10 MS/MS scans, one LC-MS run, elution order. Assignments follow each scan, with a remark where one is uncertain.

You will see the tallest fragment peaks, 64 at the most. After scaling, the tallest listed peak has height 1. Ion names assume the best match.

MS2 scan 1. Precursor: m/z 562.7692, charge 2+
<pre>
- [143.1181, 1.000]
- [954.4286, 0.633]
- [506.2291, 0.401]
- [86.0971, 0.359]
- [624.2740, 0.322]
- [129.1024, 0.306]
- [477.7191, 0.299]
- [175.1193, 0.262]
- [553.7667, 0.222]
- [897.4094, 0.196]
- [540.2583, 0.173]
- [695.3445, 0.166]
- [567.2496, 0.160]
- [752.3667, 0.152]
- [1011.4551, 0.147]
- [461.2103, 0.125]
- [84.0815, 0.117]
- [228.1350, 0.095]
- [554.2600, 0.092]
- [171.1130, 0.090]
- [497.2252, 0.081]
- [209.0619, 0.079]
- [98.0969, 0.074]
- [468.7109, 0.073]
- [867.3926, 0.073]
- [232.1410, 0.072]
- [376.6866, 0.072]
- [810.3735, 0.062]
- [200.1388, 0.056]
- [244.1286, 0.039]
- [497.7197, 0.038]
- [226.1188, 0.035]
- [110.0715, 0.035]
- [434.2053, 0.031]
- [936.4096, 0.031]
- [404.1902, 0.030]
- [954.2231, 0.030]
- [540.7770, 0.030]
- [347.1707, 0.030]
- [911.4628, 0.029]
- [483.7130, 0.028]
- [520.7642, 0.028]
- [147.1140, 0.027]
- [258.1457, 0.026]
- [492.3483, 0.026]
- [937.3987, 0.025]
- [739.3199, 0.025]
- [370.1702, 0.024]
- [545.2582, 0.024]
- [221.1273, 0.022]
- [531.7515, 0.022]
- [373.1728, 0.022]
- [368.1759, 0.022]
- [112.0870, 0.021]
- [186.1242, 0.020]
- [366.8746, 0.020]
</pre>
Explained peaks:
ion	m/z
y1 +R	175.1193
y2 +D[Carbamidomethyl]	347.1707
y3 +N	461.2103
y4 +Y	624.2740
y5 +K	752.3667
y5^2	376.6866
y6 +D	867.3926
y6^2	434.2053
y7 +S	954.4286
y7^2	477.7191
y8 +G	1011.4551
y8^2	506.2291
b2 +IG	171.1130
b3 +S	258.1457
b4 +D	373.1728
y5-NH3^2	368.1759
y7-H2O	936.4096
y7-NH3	937.3987
y7-H2O^2	468.7109
y8-H2O^2	497.2252
y8-NH3^2	497.7197
a2	143.1181
precursor-H2O^2	553.7667
precursor-NH3^2	554.2600
int DK	244.1286
imm K-NH3	84.0815
imm L/I	86.0971
imm R-NH3	112.0870
Candidates:
1. IGSDKYND[Carbamidomethyl]R - 0.70

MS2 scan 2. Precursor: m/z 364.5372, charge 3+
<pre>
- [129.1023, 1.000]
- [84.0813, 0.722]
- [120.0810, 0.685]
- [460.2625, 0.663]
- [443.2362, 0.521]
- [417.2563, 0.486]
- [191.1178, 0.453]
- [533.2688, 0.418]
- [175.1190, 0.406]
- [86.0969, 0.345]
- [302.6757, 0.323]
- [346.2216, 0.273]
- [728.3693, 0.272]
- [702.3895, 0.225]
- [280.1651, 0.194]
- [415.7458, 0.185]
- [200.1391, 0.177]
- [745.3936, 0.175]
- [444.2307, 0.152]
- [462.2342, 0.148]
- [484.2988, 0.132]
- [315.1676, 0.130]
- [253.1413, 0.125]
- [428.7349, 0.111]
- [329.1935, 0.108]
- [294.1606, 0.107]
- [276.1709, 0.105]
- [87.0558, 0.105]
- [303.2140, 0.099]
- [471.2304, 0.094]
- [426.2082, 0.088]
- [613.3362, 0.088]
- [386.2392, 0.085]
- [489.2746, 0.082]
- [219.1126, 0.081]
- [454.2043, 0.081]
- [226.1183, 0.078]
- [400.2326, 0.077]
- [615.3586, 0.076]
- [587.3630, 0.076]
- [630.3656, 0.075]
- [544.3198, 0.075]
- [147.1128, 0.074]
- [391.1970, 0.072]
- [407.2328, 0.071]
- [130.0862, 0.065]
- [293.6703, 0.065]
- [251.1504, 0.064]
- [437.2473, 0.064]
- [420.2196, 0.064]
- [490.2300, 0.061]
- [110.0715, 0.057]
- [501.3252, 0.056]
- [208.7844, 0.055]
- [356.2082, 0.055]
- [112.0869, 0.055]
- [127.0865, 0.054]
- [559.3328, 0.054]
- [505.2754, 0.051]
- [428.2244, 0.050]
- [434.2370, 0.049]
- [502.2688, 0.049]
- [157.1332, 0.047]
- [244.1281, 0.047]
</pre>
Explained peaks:
ion	m/z
y1 +R	175.1190
y2 +K[Carbamyl]	346.2216
y3 +N	460.2625
y4 +V	559.3328
y4^2	280.1651
y5 +A	630.3656
y6 +D	745.3936
y7^2 +K	437.2473
b2 +AF	219.1126
b4 +KD	462.2342
b5 +A	533.2688
y3-NH3	443.2362
y5-NH3	613.3362
y7-NH3^2	428.7349
y8-NH3^2	502.2688
b3-H2O	329.1935
b7-H2O	728.3693
a2	191.1178
a4	434.2370
a5	505.2754
int KD	244.1281
int FK	276.1709
int KDA	315.1676
int FKD	391.1970
imm K-NH3	84.0813
imm N	87.0558
imm R-NH3	112.0869
imm F	120.0810
Candidates:
1. AFKDAVNK[Carbamyl]R - 0.90
Error: +1.3 ppm; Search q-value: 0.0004

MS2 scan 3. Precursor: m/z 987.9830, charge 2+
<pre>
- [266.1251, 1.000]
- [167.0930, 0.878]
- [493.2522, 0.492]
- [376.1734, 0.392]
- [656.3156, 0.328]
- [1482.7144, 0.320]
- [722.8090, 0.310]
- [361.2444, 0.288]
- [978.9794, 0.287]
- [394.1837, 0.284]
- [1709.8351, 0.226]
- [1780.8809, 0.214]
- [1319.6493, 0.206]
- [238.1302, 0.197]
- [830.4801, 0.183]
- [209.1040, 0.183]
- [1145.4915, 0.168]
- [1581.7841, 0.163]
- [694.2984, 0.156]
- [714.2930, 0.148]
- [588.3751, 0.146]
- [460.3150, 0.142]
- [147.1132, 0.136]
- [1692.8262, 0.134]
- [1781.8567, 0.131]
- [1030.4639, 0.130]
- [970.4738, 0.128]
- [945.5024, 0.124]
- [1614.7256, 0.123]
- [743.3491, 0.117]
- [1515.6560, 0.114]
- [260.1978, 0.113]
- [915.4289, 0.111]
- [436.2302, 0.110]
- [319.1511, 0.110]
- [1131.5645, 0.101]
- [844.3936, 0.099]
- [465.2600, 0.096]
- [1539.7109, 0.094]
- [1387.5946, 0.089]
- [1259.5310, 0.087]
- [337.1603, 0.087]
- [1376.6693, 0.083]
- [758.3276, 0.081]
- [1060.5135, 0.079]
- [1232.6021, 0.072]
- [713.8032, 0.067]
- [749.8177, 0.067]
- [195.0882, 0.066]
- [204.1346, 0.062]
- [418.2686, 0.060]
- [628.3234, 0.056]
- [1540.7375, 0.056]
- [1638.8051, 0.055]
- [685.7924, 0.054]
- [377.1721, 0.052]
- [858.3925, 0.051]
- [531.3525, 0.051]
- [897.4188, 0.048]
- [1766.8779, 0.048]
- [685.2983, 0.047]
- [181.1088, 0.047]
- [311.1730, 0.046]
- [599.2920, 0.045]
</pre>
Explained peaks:
ion	m/z
y1 +K	147.1132
y2 +I	260.1978
y3 +T	361.2444
y4 +V	460.3150
y5 +A	531.3525
y6 +G	588.3751
y8 +NQ	830.4801
y9 +D	945.5024
y11 +AD	1131.5645
y12 +T	1232.6021
y13 +S	1319.6493
y14 +Y	1482.7144
y15 +V	1581.7841
y16 +Q	1709.8351
y17 +A	1780.8809
b2 +H[Carbamidomethyl]A	266.1251
b3 +Q	394.1837
b4 +V	493.2522
b5 +Y	656.3156
b6 +S	743.3491
b7 +T	844.3936
b8 +A	915.4289
b9 +D	1030.4639
b10 +D	1145.4915
b11 +N	1259.5310
b12 +Q	1387.5946
b12^2	694.2984
b13^2 +G	722.8090
b14 +A	1515.6560
b14^2	758.3276
b15 +V	1614.7256
b16^2 +T	858.3925
y16-NH3	1692.8262
b3-H2O	376.1734
b8-H2O	897.4188
b12-H2O^2	685.2983
b12-NH3^2	685.7924
b13-H2O^2	713.8032
b13-NH3^2	714.2930
b14-NH3^2	749.8177
a1	167.0930
a2	238.1302
a4	465.2600
a5	628.3234
precursor-H2O^2	978.9794
Candidates:
1. H[Carbamidomethyl]AQVYSTADDNQGAVTIK - 0.85
Error: +3.6 ppm

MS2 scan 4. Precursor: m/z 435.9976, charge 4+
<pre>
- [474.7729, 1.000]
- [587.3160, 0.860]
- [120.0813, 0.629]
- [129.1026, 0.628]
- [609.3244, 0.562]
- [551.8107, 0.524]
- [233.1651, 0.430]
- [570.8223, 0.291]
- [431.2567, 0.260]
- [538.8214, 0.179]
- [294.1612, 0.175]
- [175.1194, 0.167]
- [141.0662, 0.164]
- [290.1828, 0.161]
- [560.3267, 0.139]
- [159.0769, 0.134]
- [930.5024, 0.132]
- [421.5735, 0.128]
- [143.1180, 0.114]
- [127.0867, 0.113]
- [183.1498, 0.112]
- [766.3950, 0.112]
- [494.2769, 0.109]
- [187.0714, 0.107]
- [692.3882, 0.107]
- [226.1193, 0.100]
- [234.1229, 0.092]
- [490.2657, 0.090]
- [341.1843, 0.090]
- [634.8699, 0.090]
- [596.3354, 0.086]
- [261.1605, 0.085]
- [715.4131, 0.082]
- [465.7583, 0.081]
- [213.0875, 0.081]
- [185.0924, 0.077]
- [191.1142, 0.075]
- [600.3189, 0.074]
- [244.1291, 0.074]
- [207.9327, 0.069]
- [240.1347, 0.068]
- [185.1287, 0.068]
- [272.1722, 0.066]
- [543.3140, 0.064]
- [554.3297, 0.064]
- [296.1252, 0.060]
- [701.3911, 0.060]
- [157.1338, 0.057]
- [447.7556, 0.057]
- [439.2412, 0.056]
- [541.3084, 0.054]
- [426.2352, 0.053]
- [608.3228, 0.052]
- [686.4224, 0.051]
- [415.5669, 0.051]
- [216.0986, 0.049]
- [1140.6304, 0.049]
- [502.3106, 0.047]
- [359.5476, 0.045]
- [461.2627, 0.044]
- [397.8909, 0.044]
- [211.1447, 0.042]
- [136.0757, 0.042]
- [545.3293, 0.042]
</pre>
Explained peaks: no ion series assigned
Candidates: no peptide assigned

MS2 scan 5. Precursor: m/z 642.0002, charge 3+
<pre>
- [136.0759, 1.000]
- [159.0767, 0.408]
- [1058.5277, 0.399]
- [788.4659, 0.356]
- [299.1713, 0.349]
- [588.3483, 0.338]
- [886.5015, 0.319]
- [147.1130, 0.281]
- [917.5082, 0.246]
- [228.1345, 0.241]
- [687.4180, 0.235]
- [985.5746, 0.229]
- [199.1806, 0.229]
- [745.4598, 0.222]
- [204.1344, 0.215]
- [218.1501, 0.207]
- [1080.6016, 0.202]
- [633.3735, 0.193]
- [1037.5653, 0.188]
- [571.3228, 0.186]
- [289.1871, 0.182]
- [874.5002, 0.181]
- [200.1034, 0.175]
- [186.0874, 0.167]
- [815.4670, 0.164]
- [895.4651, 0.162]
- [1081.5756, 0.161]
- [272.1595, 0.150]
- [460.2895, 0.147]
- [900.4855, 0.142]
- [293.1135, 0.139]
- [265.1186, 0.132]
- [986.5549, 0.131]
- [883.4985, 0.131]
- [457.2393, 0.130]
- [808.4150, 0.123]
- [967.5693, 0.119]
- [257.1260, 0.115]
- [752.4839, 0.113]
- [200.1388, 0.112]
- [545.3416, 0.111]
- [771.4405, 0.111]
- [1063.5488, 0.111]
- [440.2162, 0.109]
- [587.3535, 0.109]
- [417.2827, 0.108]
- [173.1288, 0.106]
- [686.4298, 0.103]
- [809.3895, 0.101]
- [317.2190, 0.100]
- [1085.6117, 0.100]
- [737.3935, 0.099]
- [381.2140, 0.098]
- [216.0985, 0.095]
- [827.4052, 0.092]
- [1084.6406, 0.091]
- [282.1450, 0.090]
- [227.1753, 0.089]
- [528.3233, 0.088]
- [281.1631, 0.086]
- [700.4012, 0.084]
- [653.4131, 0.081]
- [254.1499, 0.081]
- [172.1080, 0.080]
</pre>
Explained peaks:
ion	m/z
y1 +K	147.1130
y2 +A	218.1501
y3 +A	289.1871
y4 +K[Carbamyl]	460.2895
y5 +Q	588.3483
y6 +V	687.4180
y7 +T	788.4659
y8 +E	917.5082
b2 +SA	159.0767
b3 +L	272.1595
b5 +NA	457.2393
y2-H2O	200.1388
y5-NH3	571.3228
y7-NH3	771.4405
y8-NH3	900.4855
y9-NH3	1063.5488
b3-H2O	254.1499
b5-NH3	440.2162
b15-H2O^2	809.3895
int NA	186.0874
int NT	216.0985
int LN	228.1345
int NAA	257.1260
int TY	265.1186
int YE	293.1135
int ALN	299.1713
imm Y	136.0759
Candidates:
1. SALNAANTTYETVQK[Carbamyl]AAK - 0.90
Error: +4.7 ppm; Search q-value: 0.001

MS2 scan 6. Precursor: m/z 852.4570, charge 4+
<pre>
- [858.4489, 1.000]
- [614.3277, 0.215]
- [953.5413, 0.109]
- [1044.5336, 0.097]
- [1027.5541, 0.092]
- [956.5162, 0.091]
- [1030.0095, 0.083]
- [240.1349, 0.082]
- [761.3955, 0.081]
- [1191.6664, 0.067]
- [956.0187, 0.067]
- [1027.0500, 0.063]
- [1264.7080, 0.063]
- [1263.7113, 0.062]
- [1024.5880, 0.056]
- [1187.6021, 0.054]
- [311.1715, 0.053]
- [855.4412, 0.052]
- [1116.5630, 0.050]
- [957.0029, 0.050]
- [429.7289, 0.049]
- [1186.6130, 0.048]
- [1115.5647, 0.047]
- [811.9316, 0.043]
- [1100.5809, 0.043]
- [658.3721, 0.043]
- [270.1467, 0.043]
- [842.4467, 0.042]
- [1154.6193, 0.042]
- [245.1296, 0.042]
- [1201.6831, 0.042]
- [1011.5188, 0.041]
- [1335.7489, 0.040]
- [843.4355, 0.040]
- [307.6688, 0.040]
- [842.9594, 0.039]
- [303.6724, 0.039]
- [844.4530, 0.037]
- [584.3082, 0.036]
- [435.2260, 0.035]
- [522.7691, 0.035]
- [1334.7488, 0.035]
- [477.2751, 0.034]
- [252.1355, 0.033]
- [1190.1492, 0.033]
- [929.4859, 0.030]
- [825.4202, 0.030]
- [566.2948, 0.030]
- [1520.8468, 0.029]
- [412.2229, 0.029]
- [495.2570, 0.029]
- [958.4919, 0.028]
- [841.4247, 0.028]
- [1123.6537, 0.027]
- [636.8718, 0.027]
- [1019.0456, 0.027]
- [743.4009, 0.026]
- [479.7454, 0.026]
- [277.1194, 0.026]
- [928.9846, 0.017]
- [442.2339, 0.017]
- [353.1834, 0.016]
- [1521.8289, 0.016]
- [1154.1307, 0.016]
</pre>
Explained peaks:
ion	m/z
y6	614.3277
y6^2	307.6688
y7 +F	761.3955
y8 +P	858.4489
y8^2	429.7289
y9 +W	1044.5336
y9^2	522.7691
y10 +A	1115.5647
y11 +A	1186.6130
y23^2	1154.1307
b3 +AAP	240.1349
b4 +A	311.1715
b5 +T	412.2229
b7 +TA	584.3082
b10 +STA	843.4355
b23^2	1027.0500
y8-NH3	841.4247
b6-H2O	495.2570
b7-H2O	566.2948
b10-H2O	825.4202
b12-H2O	1011.5188
int PF	245.1296
int PAT-H2O	252.1355
int PAT	270.1467
int PATTA	442.2339
b23^2 13C	1027.5541
y10 13C	1116.5630
Candidates:
1. AAPATTASTASVAPASGVK[Methyl]TALNPAAAWPFPTGSRP - 0.35

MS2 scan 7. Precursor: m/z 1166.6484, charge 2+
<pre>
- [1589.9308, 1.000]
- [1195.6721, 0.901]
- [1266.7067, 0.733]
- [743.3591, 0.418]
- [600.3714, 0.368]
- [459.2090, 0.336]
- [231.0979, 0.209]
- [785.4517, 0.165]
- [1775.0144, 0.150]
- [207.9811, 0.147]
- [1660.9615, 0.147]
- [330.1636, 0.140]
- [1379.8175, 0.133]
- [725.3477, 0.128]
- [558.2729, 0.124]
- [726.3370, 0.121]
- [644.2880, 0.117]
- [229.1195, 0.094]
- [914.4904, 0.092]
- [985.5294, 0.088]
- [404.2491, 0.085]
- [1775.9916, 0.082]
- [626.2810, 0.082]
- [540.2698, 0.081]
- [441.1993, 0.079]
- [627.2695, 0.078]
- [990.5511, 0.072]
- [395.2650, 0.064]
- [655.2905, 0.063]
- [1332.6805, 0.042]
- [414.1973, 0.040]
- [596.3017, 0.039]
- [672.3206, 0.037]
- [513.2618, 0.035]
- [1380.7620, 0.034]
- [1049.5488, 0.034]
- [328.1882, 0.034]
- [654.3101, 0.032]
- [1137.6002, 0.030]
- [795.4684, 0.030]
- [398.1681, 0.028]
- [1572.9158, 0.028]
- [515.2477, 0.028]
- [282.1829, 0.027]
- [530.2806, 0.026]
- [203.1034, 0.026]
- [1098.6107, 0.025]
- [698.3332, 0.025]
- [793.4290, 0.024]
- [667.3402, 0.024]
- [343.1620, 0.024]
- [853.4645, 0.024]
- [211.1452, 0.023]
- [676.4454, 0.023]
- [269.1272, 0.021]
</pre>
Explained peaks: no ion series assigned
Candidates: not identified

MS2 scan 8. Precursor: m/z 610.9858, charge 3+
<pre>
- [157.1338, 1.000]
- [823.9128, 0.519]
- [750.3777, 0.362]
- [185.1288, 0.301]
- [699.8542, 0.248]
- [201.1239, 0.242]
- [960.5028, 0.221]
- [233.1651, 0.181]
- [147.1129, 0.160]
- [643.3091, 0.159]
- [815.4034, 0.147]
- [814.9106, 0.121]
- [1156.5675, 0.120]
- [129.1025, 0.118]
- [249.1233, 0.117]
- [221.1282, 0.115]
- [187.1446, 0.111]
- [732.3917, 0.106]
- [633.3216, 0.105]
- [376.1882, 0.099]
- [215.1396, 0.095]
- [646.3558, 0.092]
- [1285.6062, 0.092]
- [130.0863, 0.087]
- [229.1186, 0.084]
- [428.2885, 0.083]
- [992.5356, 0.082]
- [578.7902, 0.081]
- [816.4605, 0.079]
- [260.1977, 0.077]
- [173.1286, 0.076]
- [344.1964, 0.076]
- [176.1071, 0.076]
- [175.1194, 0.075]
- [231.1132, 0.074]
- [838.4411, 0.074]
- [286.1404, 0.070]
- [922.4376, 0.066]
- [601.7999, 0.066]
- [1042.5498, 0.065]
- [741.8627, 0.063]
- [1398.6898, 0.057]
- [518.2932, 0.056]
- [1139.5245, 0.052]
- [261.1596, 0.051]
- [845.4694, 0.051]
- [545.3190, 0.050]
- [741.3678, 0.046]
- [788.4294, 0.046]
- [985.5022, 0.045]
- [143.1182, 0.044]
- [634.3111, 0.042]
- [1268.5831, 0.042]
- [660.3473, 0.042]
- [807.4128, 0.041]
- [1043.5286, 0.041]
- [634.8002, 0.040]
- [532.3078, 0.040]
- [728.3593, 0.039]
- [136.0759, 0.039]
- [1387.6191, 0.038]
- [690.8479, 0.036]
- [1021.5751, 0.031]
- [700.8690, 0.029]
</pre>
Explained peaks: no ion series assigned
Candidates: no reliable match

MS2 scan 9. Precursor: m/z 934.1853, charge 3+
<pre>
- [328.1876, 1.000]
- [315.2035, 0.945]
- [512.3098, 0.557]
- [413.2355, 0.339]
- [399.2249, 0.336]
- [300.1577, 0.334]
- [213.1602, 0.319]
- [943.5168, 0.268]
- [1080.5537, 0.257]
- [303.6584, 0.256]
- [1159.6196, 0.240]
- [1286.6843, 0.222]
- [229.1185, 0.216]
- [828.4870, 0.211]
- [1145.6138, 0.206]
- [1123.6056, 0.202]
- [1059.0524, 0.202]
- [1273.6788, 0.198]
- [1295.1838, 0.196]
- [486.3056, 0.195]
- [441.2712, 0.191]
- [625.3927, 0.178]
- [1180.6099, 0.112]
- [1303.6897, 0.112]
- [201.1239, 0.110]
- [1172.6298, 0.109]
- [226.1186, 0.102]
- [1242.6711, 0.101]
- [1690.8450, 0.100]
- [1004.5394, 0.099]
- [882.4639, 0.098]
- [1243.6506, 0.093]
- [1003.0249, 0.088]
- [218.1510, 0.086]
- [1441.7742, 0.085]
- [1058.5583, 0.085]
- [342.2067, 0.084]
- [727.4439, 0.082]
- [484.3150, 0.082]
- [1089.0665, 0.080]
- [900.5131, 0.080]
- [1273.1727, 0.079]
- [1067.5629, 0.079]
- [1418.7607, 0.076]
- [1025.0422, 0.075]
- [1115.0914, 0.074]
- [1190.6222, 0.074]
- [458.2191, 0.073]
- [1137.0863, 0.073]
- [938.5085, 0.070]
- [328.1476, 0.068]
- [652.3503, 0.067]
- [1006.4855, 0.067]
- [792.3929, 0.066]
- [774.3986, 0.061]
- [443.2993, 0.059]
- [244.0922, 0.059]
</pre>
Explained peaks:
ion	m/z
y2 +AK	218.1510
y3 +P	315.2035
y4 +K[Carbamyl]	486.3056
y8	828.4870
y9 +D	943.5168
y22^2	1180.6099
b2 +VL	213.1602
b3 +D	328.1876
b4 +L	441.2712
b5 +A	512.3098
b6 +I	625.3927
b12	1303.6897
b12^2	652.3503
b23^2	1243.6506
y2-NH3	201.1239
y6-NH3^2	342.2067
b12-NH3	1286.6843
a5	484.3150
int LD	229.1185
int DQ	244.0922
int DLA	300.1577
Candidates:
1. VLDLAIQEAVNHLVDQVDAGTLK[Carbamyl]PAK - 0.35

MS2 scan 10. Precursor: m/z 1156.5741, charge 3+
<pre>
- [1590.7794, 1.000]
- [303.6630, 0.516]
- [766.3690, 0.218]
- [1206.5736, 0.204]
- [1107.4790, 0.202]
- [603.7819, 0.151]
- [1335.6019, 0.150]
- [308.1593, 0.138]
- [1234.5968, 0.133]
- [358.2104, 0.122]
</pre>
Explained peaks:
ion	m/z
y14	1590.7794
b11	1107.4790
b12 +V	1206.5736
b13 +E	1335.6019
int PFL	358.2104
Candidates:
1. VTGFTNSEEAAVELTEVVPFLVQDMLETNGAR selected as M+1 - 0.55

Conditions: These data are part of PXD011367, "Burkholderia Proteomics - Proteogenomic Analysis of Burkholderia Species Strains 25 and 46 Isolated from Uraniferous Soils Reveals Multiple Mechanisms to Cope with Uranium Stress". The sample analysed here came from Burkholderia sp. H5.7(2011). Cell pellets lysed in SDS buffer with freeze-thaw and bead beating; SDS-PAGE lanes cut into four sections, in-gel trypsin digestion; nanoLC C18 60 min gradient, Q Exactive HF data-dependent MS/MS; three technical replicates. Conditions of this sample: strain: SRS-46; genome: SAMN08567954; material: cells; treatment: untreated (no uranium); dose: 0 µM uranium; time: 1 day; medium: 4 M medium with 0.04% yeast extract. Proteins were cut into peptides with trypsin.